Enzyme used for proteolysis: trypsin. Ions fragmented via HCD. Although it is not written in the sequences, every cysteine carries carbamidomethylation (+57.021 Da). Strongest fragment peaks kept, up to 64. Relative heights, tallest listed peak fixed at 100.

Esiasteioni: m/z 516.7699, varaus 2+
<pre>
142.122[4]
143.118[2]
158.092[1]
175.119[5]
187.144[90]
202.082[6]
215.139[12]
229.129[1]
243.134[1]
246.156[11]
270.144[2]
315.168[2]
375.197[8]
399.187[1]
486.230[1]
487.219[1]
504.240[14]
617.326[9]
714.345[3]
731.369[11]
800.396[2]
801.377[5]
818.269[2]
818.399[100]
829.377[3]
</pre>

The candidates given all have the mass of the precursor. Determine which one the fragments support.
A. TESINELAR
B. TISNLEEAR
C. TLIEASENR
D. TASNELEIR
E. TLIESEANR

Answer: B
Count the b and y ions that match: 2 for A, 8 for B, 3 for C, 1 for D and 3 for E.

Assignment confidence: 0.99
What each peak is:
m/z 158.092: y(1)-NH3+
m/z 175.119: y(1)+
m/z 187.144: a(2)+
m/z 202.082: int. SN
m/z 215.139: b(2)+
m/z 229.129: y(2)-NH3+
m/z 243.134: int. LE
m/z 246.156: y(2)+
m/z 315.168: int. ISN
m/z 375.197: y(3)+
m/z 399.187: b(4)-NH3+
m/z 486.230: y(4)-H2O+
m/z 487.219: y(4)-NH3+
m/z 504.240: y(4)+
m/z 617.326: y(5)+
m/z 714.345: y(6)-NH3+
m/z 731.369: y(6)+
m/z 800.396: y(7)-H2O+
m/z 801.377: y(7)-NH3+
m/z 818.399: y(7)+